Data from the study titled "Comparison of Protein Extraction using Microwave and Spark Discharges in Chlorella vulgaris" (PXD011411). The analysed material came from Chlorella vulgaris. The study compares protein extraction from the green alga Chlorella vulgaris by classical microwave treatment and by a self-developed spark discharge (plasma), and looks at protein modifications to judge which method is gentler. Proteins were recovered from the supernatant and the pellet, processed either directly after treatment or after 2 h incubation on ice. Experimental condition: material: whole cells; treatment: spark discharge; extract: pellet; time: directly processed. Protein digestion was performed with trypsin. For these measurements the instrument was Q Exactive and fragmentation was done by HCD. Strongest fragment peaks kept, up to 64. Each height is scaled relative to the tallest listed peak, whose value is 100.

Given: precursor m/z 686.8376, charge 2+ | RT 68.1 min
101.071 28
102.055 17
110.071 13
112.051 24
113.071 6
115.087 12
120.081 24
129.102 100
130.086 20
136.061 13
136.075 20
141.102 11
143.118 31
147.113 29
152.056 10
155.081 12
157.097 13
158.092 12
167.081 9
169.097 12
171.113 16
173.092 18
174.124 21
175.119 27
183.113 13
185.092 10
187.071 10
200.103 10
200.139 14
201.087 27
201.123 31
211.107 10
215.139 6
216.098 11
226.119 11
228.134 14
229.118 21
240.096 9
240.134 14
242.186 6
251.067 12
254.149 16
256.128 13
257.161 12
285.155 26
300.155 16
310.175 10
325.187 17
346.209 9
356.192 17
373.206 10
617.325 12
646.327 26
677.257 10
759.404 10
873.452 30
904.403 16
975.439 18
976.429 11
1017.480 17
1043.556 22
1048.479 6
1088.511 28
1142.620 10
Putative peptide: [+57.0215]-VQALGDDLEEAR, 0.90
Formula: C56H93N17O23
Calculated monoisotopic mass: 1371.6630 Da
Intensity explained: 30%
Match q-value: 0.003
Source protein: Uncharacterized protein (D9Q98_008034, A0A9D4THZ1)
Protein's organism: Chlorella vulgaris
Stretches of unproven order: G5-D7, L8-A11
Matched peaks:
a1: 129.102
imm. Q: 101.071
y10: 1088.511
y1: 175.119
b2: 285.155
b3: 356.192
imm. E: 102.055
y9: 1017.480
y8: 904.403
b1: 157.097
a2: 257.161
y1-NH3: 158.092
y5: 617.325